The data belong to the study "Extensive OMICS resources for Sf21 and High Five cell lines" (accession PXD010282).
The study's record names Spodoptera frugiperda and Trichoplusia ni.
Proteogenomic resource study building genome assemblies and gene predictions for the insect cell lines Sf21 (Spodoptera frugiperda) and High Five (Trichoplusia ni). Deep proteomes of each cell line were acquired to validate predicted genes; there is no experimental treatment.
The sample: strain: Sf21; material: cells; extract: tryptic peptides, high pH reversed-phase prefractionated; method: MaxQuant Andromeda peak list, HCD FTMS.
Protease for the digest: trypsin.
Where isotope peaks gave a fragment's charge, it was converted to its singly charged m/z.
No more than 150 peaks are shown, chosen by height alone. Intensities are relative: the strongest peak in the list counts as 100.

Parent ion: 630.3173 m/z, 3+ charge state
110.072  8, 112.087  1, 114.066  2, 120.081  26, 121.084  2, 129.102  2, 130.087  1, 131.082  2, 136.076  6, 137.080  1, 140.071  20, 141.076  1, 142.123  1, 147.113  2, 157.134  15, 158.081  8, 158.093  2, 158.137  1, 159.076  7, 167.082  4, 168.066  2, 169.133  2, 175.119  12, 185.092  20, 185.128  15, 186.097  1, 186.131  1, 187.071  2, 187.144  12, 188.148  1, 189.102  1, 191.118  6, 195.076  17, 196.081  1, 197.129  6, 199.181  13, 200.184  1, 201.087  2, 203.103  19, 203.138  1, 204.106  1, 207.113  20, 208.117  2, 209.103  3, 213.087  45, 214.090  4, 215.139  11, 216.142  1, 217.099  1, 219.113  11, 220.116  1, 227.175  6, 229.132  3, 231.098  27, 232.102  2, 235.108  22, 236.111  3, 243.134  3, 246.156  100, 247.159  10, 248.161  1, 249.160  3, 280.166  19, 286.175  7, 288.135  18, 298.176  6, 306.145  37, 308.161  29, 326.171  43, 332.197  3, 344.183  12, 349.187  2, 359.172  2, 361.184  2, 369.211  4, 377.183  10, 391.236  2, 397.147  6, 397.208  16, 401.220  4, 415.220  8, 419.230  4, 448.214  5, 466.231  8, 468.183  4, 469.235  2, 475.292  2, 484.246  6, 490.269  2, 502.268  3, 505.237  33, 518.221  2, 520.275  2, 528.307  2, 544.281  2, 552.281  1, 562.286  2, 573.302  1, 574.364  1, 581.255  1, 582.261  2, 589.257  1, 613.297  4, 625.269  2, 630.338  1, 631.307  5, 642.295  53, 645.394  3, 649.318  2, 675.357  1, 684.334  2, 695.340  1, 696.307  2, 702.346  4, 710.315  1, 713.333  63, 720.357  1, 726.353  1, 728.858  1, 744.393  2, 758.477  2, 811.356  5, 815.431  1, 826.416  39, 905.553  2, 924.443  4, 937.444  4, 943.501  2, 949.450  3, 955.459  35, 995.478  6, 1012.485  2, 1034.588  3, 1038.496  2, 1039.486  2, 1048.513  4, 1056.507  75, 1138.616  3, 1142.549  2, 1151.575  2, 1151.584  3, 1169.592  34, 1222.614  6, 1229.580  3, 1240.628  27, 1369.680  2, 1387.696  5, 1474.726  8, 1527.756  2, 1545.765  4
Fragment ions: 246.16: y2, 1056.51: y10, 713.33: y7, 642.30: y6, 213.09: b2-H2O, 326.17: b3-H2O, 826.42: y8, 306.15: internal ASF, 955.46: y9, 1169.59: y11, 505.24: y5, 231.10: b2, 1240.63: y12, 120.08: immonium F, 235.11: internal SF, 207.11: internal SF-CO, 203.10: a2, 288.14: internal ASF-H2O, 397.21: b4-H2O, 185.13: internal LA, 157.13: internal LA-CO, 344.18: b3, 187.14: internal TL-CO, 175.12: y1, 219.11: internal FA, 215.14: internal TL, 377.18: internal ASFA, 247.16: y2 isotope, 415.22: b4, 110.07: immonium H, 1474.73: y14, 286.18: internal TLA, 159.08: internal AS, 197.13: internal TL-H2O, 397.15: internal HGSD, 1222.61: y12-H2O, 191.12: internal FA-CO, 1387.70: y13, 448.21: y4, 419.23: internal LASF, 937.44: y9-H2O, 1545.77: y15, 214.09: b2-H2O isotope, 702.35: b7-H2O, 229.13: y2-NH3, 1151.58: y11-H2O, 209.10: internal AH, 332.20: internal FAL, 243.13: internal EI, 236.11: internal SF isotope, 232.10: b2 isotope, 208.12: internal SF-CO isotope, 361.18: y3, 625.27: y6-NH3, 158.09: y1-NH3, 121.08: immonium F isotope, 131.08: internal AS-CO, 696.31: y7-NH3, 1038.50: y10-H2O, 649.32: b6, 1039.49: y10-NH3, 1527.76: y15-H2O, 187.07: internal DA, 1369.68: y13-H2O, 204.11: a2 isotope, 720.36: b7, 220.12: internal FA isotope, 188.15: internal TL-CO isotope, 217.10: internal SF-H2O, 216.14: internal TL isotope, 815.43: b8-H2O, 186.13: internal LA isotope, 248.16: y2 2nd isotope, 112.09: immonium R-NH3, 158.14: internal LA-CO isotope, 728.86: y14-H2O^2+
What it could be:
- ETLASFALTEIAHGSDAR, confident, 99%
PTMs: none; Monoisotopic mass: 1887.9327 Da; Bond coverage: 16 of 17; Species: Spodoptera frugiperda; Measured neutral mass: 1887.930 Da; Order not fixed by the main ion series: E1-T2